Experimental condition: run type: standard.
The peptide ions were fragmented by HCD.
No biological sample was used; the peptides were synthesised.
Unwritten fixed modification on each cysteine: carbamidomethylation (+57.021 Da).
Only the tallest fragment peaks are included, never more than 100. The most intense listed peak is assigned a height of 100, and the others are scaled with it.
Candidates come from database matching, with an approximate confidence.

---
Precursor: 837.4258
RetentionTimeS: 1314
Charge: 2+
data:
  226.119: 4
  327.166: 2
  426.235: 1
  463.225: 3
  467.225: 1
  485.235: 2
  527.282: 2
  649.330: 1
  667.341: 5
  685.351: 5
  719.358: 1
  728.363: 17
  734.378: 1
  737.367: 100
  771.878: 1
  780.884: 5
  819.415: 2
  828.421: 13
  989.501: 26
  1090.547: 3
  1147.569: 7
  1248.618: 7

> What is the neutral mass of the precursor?
Taking the proton mass 1.00728 off the m/z and then multiplying by 2 gives 1672.837 Da.

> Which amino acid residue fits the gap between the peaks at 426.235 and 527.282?
The residue mass of threonine (T) is 101.048, which matches the gap of 101.047.

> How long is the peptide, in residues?
Number of residues: 17.

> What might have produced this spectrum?
  LSPQTGTPGTTAVSSNR: firm, 99%

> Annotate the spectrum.
int(PQ)	226.119
int(PQT)	327.166
b4	426.235
y4	463.225
int(PQTGT)	485.235
b5	527.282
b7-H2O	667.341
b7	685.351
y15-H2O++	728.363
y7	734.378
y15++	737.367
y16-H2O++	771.878
y16++	780.884
parent-H2O++	828.421
y10	989.501
y11	1090.547
y12	1147.569
y13	1248.618